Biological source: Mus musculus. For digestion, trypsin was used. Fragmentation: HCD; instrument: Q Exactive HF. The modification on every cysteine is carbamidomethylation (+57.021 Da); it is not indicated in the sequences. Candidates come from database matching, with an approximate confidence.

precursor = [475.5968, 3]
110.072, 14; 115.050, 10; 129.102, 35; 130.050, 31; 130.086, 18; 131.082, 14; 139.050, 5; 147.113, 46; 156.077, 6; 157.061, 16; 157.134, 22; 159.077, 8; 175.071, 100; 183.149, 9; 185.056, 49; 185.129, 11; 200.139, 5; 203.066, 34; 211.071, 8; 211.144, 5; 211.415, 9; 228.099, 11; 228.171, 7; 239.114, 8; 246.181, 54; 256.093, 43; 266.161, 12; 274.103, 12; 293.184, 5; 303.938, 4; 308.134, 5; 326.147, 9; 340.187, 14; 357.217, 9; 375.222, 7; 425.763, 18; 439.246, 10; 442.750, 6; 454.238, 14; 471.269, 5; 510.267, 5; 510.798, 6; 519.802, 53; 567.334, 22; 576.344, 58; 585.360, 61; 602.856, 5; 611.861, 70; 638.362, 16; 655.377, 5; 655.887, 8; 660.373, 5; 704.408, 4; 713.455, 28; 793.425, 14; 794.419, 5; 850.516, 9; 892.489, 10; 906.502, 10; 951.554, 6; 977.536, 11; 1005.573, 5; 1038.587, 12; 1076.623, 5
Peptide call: DSALSTHKPIEVK
Certainty: 0.99
PTMs: none
Calculated mass: 1423.7671 Da
Precursor mass error: +1.0 ppm
Share of listed intensity explained: 80%
Backbone bonds with an ion: 11 of 12
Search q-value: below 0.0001
Neutral mass: 1423.769 Da
Ion assignments:
y1: 147.113
y2: 246.181
y3: 375.222
y5: 585.360
y5++: 293.184
y6: 713.455
y7: 850.516
y7++: 425.763
y8: 951.554
y9: 1038.587
y9++: 519.802
y10++: 576.344
y11++: 611.861
y12++: 655.377
b2: 203.066
b3: 274.103
y1-H2O: 129.102
y1-NH3: 130.086
y2-H2O: 228.171
y3-H2O: 357.217
y9-H2O++: 510.798
y10-H2O++: 567.334
y11-H2O++: 602.856
b2-H2O: 185.056
b3-H2O: 256.093
a2: 175.071
int(SA-CO): 131.082
int(AL-CO): 157.134
int(SA): 159.077
int(PI-CO): 183.149
int(AL): 185.129
int(PI): 211.144
int(TH): 239.114
int(HK): 266.161
int(STH-H2O): 308.134
int(STH): 326.147
int(PIE): 340.187
int(STHK): 454.238
imm(H): 110.072